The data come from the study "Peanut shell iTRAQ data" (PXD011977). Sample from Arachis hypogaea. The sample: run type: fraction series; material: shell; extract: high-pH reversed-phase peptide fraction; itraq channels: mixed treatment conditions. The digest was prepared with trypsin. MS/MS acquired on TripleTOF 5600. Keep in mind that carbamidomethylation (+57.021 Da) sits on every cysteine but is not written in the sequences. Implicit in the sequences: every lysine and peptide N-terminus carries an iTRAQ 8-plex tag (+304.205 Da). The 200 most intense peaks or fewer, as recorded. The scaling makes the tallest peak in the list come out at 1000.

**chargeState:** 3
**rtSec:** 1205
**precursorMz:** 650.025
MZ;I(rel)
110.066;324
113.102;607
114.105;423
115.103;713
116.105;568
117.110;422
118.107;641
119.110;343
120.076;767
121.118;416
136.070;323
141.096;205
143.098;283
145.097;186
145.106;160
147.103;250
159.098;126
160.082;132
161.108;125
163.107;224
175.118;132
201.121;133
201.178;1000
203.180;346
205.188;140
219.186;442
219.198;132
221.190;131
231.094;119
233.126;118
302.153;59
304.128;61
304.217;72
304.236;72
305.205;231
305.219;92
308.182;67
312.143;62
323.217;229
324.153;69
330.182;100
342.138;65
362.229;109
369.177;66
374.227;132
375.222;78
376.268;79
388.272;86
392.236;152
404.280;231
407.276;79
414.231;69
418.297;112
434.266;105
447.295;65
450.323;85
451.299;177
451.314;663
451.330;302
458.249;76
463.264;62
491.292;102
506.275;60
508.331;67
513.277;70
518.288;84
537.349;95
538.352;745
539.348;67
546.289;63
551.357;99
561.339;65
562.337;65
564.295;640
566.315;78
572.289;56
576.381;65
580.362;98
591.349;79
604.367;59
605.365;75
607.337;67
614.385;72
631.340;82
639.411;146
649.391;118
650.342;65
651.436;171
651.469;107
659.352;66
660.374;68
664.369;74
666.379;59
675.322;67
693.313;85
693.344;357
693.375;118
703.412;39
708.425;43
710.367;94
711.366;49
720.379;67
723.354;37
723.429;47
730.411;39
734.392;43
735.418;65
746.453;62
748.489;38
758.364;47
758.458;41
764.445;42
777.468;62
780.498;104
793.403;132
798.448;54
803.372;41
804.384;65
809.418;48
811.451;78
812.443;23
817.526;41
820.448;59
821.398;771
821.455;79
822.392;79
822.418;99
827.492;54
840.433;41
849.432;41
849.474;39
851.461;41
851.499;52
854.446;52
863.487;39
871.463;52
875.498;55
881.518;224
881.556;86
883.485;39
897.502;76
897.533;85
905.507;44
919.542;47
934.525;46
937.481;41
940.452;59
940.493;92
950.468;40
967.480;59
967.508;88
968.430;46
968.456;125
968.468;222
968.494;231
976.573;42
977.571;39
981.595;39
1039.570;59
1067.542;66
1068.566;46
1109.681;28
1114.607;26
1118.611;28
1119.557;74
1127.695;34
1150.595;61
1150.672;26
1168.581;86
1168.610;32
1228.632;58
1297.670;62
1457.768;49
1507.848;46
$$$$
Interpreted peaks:
ion	m/z
b5	821.398
y2	538.352
tag reporter	115.103
y1	451.314
tag reporter	118.107
b3	564.295
tag reporter	113.102
tag reporter	116.105
tag reporter	114.105
tag reporter	117.110
tag reporter	121.118
b4	693.344
tag reporter	119.110
b6	968.468
a5	793.403
b8	1168.581
b4-H2O	675.322
b7	1067.542
b3-H2O	546.289
Putative IDs:
1) SGN(+0.98)EQFVTELSK	95%
PTMs: deamidation on N3; Elemental formula: C71[13C]14H138N20[15N]2O29; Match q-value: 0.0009; Taxon: Arachis hypogaea